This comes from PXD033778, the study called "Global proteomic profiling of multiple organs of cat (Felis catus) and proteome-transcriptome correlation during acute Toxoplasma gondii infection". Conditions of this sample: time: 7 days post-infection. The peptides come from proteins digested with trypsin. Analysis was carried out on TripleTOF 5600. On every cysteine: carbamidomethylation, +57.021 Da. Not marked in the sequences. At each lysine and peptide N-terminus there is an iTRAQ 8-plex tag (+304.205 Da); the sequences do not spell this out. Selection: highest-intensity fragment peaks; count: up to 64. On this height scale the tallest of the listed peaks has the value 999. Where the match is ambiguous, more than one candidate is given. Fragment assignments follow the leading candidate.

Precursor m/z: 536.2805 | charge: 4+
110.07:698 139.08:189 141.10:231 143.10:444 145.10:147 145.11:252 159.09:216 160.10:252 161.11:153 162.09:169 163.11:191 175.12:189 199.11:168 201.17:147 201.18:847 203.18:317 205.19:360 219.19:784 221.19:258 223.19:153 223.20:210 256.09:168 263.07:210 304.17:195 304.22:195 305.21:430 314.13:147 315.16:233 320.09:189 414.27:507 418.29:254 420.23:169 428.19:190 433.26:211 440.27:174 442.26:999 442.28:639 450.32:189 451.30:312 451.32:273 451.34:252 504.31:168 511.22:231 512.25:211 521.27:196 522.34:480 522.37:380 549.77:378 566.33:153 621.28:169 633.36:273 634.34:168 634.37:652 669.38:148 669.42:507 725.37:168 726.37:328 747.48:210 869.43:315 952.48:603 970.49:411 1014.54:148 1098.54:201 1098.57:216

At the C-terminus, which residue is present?
K, that is, lysine.

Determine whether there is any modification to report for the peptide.
Yes, this peptide carries oxidation on M9.

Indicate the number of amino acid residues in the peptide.
The peptide has 14 residues.

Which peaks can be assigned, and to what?
y1 +K 451.32 | y3 +FA 669.42 | b1 +H 442.28 | b5 869.43 | b6 +T 970.49 | b7(2+) +A 521.27 | b8 +G 1098.54 | b8(2+) 549.77 | b6-H2O 952.48 | b7-H2O(2+) 512.25 | int GM(+15.99)D 320.09 | imm. H 110.07

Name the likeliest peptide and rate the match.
{"HPESNTAGM(+15.99)DIFAK": "99%"}

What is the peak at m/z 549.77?
At m/z 549.77: b8(2+), corresponding to the first 8 residues (HPESNTAG), charge 2+.

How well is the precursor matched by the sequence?
The calculated m/z equals 536.2832; accordingly, the error equals -5.0 ppm.

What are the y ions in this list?
y1 and y3.